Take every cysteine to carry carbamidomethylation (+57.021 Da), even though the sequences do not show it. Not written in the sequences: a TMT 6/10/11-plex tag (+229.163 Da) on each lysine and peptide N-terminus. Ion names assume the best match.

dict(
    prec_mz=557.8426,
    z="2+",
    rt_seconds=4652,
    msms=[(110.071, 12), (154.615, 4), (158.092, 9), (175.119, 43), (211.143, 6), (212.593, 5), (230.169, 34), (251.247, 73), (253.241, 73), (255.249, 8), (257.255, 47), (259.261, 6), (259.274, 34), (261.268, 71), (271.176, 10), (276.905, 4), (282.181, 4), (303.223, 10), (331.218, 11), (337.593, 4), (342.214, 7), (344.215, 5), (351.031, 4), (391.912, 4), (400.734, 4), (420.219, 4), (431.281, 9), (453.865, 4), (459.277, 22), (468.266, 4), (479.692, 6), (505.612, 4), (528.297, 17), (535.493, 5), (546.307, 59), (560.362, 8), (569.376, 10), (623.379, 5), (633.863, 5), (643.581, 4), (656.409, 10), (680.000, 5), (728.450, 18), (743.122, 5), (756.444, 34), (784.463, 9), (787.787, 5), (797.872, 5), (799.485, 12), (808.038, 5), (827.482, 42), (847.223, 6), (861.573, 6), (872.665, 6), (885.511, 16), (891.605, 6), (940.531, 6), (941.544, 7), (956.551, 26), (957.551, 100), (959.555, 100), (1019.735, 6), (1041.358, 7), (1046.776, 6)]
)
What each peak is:
  175.119 y1
  569.376 y5
  656.409 y6
  784.463 y7
  331.218 b1
  459.277 b2
  546.307 b3
  756.444 b5
  827.482 b6
  158.092 y1-17
  271.176 y2-17
  342.214 y3-17
  528.297 b3-18
  303.223 a1
  431.281 a2
  728.450 a5
  799.485 a6
  282.181 internal PIA
  230.169 tag ion
Putative IDs: {"TQSPIALR": "99%"}
Mods: only the fixed ones
Monoisotopic mass: 1113.6709 Da
Error: -0.2 ppm
Bonds covered: 6 of 7
Measured neutral mass: 1113.671 Da
Order not fixed by the main ion series: P4-I5

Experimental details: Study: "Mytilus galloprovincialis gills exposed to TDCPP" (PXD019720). The sample derives from Mytilus galloprovincialis. Sample conditions: run type: fraction series; material: gills; mixed conditions: control, solvent control (acetone) and TDCPP 10 µg/L at 7 and 28 days; extract: high pH reversed-phase peptide fraction; fraction: fraction 6. enzyme=trypsin. Note that the instrument was LTQ Orbitrap Elite.